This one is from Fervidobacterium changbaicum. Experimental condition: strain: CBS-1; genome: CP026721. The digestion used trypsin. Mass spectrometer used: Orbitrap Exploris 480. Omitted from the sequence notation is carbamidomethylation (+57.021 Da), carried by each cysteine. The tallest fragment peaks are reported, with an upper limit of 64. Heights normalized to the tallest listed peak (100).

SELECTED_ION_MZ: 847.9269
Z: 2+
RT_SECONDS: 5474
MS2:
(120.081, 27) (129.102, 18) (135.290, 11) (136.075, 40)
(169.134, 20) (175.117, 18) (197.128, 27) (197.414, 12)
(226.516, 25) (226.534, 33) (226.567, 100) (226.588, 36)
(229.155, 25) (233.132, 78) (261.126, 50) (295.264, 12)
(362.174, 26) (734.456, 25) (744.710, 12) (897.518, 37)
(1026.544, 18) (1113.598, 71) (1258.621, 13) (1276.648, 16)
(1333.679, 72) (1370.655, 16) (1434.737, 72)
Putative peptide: M[+15.9949]LTGYSEYSIFVLR [99%]
Chemical formula: C78H119N17O23S | Mass error: +0.4 ppm | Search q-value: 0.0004 | From protein: Aspartate carbamoyltransferase (pyrB, A0ABX5QUT0) | Position in protein: 100-113 | Stretches of unproven order: M1-L2, S9-L13
Matched peaks: 175.117: y1, 734.456: y6, 897.518: y7, 1026.544: y8, 1113.598: y9, 1276.648: y10, 1333.679: y11, 1434.737: y12, 261.126: b2, 362.174: b3, 197.128: b2-64, 233.132: a2, 120.081: immonium F, 136.075: immonium Y